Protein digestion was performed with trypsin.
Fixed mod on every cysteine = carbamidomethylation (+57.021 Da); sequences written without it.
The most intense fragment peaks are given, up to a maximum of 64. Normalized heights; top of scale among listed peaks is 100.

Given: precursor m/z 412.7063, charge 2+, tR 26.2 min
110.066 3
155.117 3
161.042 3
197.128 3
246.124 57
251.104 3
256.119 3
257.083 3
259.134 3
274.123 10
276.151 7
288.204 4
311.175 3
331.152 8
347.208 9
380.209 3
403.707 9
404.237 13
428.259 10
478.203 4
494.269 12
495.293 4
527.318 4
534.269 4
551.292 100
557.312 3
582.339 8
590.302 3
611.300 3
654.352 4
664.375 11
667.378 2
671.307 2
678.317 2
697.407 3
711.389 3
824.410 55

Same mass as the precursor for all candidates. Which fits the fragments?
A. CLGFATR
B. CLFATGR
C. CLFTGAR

A, CLGFATR. In terms of matched b and y ions, the counts are 8 for A, 5 for B and 5 for C.

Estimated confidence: almost certain
Matched peaks:
* 347.208 = y3
* 494.269 = y4
* 551.292 = y5
* 276.151 = y5(2+)
* 664.375 = y6
* 274.123 = b2
* 331.152 = b3
* 478.203 = b4
* 259.134 = y2-NH3
* 534.269 = y5-NH3
* 256.119 = b2-H2O
* 246.124 = a2
* 403.707 = precursor-H2O(2+)
* 824.410 = precursor